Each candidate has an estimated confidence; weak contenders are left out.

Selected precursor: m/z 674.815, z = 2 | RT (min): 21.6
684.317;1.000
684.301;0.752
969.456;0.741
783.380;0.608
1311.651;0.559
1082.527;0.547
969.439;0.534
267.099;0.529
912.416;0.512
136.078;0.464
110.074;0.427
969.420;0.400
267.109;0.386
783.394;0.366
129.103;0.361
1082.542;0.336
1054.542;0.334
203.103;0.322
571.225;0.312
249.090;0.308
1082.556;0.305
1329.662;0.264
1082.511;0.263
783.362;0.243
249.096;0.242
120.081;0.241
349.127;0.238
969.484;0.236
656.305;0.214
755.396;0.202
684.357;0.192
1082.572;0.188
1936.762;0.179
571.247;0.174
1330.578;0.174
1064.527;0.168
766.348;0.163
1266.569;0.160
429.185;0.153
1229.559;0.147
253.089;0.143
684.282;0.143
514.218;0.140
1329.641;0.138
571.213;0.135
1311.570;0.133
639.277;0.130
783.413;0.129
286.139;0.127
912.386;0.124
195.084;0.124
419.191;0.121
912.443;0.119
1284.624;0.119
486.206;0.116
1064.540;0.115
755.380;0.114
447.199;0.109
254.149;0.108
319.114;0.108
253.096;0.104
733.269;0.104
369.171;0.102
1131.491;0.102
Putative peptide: HDNFGIVEGLM[+15.9949]T (99%)
Mods: oxidation on M11 | Theoretical neutral mass: 1347.6129 Da | Matched intensity: 39% | Cleavages seen: 8 of 11 | Source protein: Glyceraldehyde-3-phosphate dehydrogenase (GAPDH, P04406) | Location: 165-176 | Neutral mass: 1347.615 Da
Fragment matches:
  684.317 b6
  783.380 b7
  1082.527 b10
  969.439 b9
  267.099 y2
  912.416 b8
  110.074 imm. H
  203.103 y2-CH4SO
  571.225 b5
  249.090 y2-H2O
  120.081 imm. F
  349.127 b3-H2O
  1064.527 b10-H2O
  766.348 b7-NH3
  1229.559 b11
  286.139 internal VEG
  419.191 y4-H2O
  755.380 a7
  253.096 b2

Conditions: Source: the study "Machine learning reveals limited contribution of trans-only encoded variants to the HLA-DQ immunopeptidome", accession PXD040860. This one is from Homo sapiens. Sample conditions: run type: fraction series; strain: IHW09090; material: HLA-homozygous B lymphoblastoid cells; medium: RPMI with 15% fetal bovine serum and sodium pyruvate; extract: HLA-DQ-bound peptides (SPVL3 antibody affinity eluate); fraction: RP-HPLC fraction 24. Protease digestion: not performed. Which instrument? TripleTOF 5600.